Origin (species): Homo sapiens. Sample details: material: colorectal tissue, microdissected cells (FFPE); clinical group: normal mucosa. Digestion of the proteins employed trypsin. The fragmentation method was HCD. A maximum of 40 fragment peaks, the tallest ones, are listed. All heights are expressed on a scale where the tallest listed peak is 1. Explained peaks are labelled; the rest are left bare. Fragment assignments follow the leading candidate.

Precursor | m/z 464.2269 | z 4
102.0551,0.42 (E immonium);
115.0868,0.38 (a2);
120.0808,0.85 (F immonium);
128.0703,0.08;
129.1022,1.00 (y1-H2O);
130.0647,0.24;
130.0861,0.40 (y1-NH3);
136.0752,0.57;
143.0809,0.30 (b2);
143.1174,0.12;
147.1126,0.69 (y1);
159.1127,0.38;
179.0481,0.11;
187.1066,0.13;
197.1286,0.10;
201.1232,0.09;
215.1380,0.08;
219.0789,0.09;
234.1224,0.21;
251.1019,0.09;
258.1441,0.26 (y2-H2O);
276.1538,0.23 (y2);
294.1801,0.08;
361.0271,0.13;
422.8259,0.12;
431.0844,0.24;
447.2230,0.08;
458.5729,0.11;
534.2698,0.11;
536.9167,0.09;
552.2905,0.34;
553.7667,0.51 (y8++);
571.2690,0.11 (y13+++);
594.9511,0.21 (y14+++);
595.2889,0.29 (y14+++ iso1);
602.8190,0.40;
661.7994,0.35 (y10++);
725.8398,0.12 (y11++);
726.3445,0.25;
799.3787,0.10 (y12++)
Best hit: AANFKSEPRWDFEEK (firm)
Chemical formula: C84H120N22O26; Mass error: +2.2 ppm; Matched intensity: 59%; Cleavages seen: 8 of 14; Neutral mass: 1852.878 Da; Residues whose order the peaks leave open: S6-E7, P8-E13